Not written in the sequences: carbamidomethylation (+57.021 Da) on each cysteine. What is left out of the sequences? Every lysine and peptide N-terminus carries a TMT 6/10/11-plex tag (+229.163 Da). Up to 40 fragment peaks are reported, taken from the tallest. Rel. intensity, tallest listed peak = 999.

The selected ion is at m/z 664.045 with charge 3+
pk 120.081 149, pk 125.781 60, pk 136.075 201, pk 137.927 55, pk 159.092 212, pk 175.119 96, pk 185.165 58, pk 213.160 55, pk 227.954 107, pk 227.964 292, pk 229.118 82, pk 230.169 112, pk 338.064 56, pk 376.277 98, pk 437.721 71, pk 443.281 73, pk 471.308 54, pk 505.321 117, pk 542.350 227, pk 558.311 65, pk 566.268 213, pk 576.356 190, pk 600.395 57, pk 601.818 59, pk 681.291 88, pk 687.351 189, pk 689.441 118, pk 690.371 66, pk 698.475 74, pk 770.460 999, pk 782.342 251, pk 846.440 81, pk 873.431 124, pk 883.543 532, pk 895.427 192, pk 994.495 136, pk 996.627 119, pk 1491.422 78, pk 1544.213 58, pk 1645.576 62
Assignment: VNVLDLIVLTDYNNR (0.99)
Bonds covered: 10 of 14; Species: Drosophila melanogaster; Observed mass: 1989.113 Da
Labelled peaks: [(136.075, "immonium Y"), (175.119, "y1"), (185.165, "int. VL-CO"), (213.160, "int. VL"), (229.118, "int. LD"), (230.169, "cleaved tag"), (443.281, "b2"), (542.350, "b3"), (566.268, "y4"), (681.291, "y5"), (770.460, "b5"), (782.342, "y6"), (883.543, "b6"), (895.427, "y7"), (994.495, "y8"), (996.627, "b7")]

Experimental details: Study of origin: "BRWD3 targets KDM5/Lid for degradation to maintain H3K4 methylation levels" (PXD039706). This one is from Drosophila melanogaster. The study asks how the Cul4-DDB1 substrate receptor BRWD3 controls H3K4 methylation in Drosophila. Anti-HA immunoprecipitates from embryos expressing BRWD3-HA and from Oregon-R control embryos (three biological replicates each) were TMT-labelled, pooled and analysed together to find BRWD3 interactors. Sample details: material: embryos; time: 18-24 h after egg laying; extract: anti-HA immunoprecipitation; mixed conditions: BRWD3-HA IP and Oregon-R control IP, 3 replicates each. The proteins had been digested by trypsin. The instrument was Orbitrap Fusion, and the fragmentation method was HCD.